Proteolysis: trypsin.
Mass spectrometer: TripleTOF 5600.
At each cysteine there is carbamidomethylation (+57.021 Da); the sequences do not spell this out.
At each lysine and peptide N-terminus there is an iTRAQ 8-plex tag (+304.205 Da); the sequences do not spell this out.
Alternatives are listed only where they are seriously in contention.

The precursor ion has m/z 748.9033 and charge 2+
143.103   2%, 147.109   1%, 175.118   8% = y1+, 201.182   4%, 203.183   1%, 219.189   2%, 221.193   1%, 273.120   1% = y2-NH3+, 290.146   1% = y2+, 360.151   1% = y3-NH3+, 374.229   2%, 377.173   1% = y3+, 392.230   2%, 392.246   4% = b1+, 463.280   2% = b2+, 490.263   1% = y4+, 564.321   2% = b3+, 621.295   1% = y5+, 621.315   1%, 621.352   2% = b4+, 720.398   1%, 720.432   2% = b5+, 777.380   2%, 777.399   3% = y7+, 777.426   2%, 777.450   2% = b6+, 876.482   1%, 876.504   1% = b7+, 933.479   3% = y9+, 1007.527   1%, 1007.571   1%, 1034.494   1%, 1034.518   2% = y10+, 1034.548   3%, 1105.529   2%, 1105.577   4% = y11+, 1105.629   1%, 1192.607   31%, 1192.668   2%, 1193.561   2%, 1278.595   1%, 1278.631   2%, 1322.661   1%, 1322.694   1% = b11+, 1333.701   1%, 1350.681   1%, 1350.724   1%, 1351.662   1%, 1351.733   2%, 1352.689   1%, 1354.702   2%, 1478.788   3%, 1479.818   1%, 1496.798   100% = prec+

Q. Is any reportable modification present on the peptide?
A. No, nothing to report.

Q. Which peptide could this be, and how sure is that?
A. SATGVGVMLSDR (very high, 99%)

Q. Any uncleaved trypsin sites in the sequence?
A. No.

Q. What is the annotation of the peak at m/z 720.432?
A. The peak at m/z 720.432 is assigned to b5+, which represents the first 5 residues (SATGV), charge 1+.

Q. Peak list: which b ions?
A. b1, b2, b3, b4, b5, b6, b7 and b11.